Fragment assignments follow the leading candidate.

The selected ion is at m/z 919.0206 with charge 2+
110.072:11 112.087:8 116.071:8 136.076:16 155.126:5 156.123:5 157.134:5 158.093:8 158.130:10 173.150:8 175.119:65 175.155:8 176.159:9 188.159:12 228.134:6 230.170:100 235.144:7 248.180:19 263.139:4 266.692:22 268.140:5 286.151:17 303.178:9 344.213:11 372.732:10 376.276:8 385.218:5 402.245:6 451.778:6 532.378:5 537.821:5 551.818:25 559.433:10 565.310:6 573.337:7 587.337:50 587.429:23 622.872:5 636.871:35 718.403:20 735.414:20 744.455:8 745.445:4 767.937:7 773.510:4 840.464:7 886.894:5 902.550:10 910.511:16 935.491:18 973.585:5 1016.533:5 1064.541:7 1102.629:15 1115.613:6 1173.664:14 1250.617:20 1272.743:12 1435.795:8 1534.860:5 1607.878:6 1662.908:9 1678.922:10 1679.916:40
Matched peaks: 175.119 (y1); 303.178 (y2); 402.245 (y3); 565.310 (y4); 735.414 (y6); 935.491 (y8); 1064.541 (y9); 1250.617 (y10); 587.429 (b1); 773.510 (b2); 902.550 (b3); 973.585 (b4); 1102.629 (b5); 551.818 (b5++); 1173.664 (b6); 587.337 (b6++); 1272.743 (b7); 636.871 (b7++); 1435.795 (b8); 718.403 (b8++); 1534.860 (b9); 767.937 (b9++); 158.093 (y1-NH3); 286.151 (y2-NH3); 385.218 (y3-NH3); 559.433 (a1); 910.511 (precursor-NH3++); 228.134 (internal-VQ); 235.144 (internal-VY-CO); 263.139 (internal-VY); 112.087 (immonium R-NH3); 136.076 (immonium Y); 230.170 (cleaved tag)
Possible sequences: {"[TMT6plex]-K[TMT6plex]WEAEAVYVQR": 0.99}
Explained intensity: 67% | Backbone bonds with an ion: 10 of 10 | Protein match: Zinc-alpha-2-glycoprotein (AZGP1, Q3ZCH5) | Position in protein: 164-174 | Neutral mass: 1836.027 Da | Residues whose order the peaks leave open: none

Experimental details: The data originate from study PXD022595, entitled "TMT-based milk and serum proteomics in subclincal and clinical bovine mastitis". This one is from Bos taurus. Sample details: material: serum. Protease for the digest: trypsin. Data were collected on Q Exactive.